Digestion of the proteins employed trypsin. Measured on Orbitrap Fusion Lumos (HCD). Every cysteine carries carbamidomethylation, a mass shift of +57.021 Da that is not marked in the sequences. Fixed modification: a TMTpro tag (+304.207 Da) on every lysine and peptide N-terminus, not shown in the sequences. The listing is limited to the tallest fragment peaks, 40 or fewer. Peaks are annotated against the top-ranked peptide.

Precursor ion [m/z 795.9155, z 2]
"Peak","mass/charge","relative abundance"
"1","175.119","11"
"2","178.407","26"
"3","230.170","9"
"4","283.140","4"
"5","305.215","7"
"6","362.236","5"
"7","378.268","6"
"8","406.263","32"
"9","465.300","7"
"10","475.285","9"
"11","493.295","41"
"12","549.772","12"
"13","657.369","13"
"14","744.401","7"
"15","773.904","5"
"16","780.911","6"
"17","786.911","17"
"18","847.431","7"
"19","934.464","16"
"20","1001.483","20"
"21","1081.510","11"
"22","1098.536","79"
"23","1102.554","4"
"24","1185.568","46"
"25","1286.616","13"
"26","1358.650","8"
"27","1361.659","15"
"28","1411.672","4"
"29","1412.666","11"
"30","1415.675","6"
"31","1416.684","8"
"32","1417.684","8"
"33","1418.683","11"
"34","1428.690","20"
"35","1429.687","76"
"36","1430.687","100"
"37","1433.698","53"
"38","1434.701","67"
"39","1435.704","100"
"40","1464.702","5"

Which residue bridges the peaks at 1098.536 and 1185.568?
Measured gap 87.032 versus residue mass 87.032: a match to serine (S).

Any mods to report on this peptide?
No reportable modification.

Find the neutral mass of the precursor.
M = (m/z − 1.00728) × 2 = 1589.816 Da.

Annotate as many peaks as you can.
y1 +R 175.119 | y6 657.369 | y7 +S 744.401 | y9 +PC 1001.483 | y10 +P 1098.536 | y10²⁺ 549.772 | y11 +S 1185.568 | b1 +T 406.263 | b2 +S 493.295 | b5 +PPC 847.431 | b6 +S 934.464 | b8 +PA 1102.554 | y10-NH3 1081.510 | b2-H2O 475.285 | a1 378.268 | a2 465.300 | precursor-H2O²⁺ 786.911 | internal-PAN 283.140 | intact tag 305.215

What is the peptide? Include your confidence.
TSPPCSPANLSR [99%]

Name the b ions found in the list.
b1, b2, b5, b6 and b8.

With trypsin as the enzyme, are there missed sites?
Zero missed sites.